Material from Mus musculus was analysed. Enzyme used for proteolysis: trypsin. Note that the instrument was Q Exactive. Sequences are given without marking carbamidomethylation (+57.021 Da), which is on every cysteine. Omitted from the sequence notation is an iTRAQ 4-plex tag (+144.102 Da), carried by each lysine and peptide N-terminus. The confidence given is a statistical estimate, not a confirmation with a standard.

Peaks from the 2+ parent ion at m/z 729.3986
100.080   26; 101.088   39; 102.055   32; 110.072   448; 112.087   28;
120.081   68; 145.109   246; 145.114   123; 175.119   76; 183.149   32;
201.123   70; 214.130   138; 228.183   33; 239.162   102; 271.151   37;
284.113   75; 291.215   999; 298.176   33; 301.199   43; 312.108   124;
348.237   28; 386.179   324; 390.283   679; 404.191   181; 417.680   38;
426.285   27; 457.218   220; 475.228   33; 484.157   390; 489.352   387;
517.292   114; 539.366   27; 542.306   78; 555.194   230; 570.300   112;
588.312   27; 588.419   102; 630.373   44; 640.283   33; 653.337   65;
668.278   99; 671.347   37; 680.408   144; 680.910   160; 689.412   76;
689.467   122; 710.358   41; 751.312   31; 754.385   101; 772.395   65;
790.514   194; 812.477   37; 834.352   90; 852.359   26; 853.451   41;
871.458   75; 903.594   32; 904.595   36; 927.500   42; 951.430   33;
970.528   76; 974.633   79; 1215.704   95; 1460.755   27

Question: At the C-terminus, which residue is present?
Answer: Lysine, symbol K.

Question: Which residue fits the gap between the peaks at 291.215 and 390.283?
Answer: Observed 99.068, residue mass 99.068, matched to valine (V).

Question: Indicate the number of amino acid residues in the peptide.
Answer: Peptide length = 11 residues.

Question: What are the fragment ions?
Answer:
145.109  cleaved tag
201.123  int TV
271.151  b2-H3PO4
284.113  a1
291.215  y1
312.108  b1
386.179  b3-H3PO4
390.283  y2
457.218  b4-H3PO4
484.157  b3
489.352  y3
555.194  b4
570.300  b5-H3PO4
588.419  y4
640.283  a5
668.278  b5
671.347  b6-H3PO4
680.408  p-H3PO4^2
680.910  p-H3PO4^2 isotope
689.467  y5
751.312  b6-H2O
772.395  b7-H3PO4
790.514  y6
852.359  b7-H2O
871.458  b8-H3PO4
903.594  y7
904.595  y7 isotope
951.430  b8-H2O
970.528  b9-H3PO4
974.633  y8

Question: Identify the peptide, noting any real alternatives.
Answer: S(ph)GDALTTVVVK
Probability: 99%

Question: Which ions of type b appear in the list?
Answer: b1, b3, b4 and b5.